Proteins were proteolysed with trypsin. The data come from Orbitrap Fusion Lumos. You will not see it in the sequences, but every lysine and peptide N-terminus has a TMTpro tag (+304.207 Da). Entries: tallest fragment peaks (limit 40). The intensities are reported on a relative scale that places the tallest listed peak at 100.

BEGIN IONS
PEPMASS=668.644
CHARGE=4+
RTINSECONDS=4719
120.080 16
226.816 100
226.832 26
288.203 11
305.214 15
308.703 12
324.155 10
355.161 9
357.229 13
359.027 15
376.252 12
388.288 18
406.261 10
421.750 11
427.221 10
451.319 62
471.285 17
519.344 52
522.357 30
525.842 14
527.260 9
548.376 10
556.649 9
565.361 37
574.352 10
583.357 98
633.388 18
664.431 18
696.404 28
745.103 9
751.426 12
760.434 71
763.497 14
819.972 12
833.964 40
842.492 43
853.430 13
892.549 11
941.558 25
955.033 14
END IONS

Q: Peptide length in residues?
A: Residue count: 15.

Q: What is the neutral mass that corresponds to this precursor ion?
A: 2670.547 Da, where the mass equals 4 times (m/z − 1.00728).

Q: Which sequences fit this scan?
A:
  AIEKDPEQFIEVVNK - 0.99

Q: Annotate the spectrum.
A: 120.080 is Imm-F, 305.214 is whole tag, 355.161 is internal PEQ, 376.252 is b1, 451.319 is y1, 525.842 is b4++, 565.361 is y2, 574.352 is b5-H2O++, 583.357 is b5++, 664.431 is y3, 696.404 is b7++, 751.426 is b8-H2O++, 760.434 is b8++, 763.497 is y4, 833.964 is b9++, 892.549 is y5, 955.033 is b11++

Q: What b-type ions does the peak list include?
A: b1, b4, b5, b7, b8, b9 and b11.

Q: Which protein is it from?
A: Disulfide interchange protein (Bd0789, Q6MPQ8), residues 40 to 54.

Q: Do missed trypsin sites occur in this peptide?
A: 1 altogether: after K4.